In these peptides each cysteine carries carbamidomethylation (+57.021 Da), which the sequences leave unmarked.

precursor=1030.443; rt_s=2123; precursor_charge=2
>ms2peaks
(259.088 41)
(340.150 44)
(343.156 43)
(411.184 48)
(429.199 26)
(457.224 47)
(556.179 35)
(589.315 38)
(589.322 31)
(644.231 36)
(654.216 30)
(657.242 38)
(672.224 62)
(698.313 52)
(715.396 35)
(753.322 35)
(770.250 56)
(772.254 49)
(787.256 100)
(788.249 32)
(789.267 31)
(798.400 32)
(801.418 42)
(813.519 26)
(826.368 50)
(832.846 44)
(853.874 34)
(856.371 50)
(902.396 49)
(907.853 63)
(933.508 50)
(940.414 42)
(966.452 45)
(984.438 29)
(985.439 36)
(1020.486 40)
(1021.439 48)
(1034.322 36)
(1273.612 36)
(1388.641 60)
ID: EEVAY(+79.97)DPEDETILEEAK
Probability correct: 90%
Lower-ranked matches: none close
Mods: phosphorylation on Y5; Chemical formula: C85H131N18O39P; Calculated monoisotopic mass: 2058.8558 Da; Intensity explained: 33%; Species: Homo sapiens; Measured neutral mass: 2058.871 Da; Order not shown by the fragments: V3-A4, P7-I12, L13-K17
Explained peaks: 589.322 [y5] | 1273.612 [y11] | 1388.641 [y12] | 259.088 [b2] | 429.199 [b4] | 672.224 [b5] | 787.256 [b6] | 340.150 [b3-H2O] | 411.184 [b4-H2O] | 654.216 [b5-H2O] | 644.231 [a5] | 1021.439 [p-H2O++]

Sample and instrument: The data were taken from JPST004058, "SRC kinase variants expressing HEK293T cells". The sample was obtained from Homo sapiens. Recorded for this sample: strain: HEK293T; material: cell lysate; extract: TiO2 phosphopeptide enrichment. enzyme=trypsin.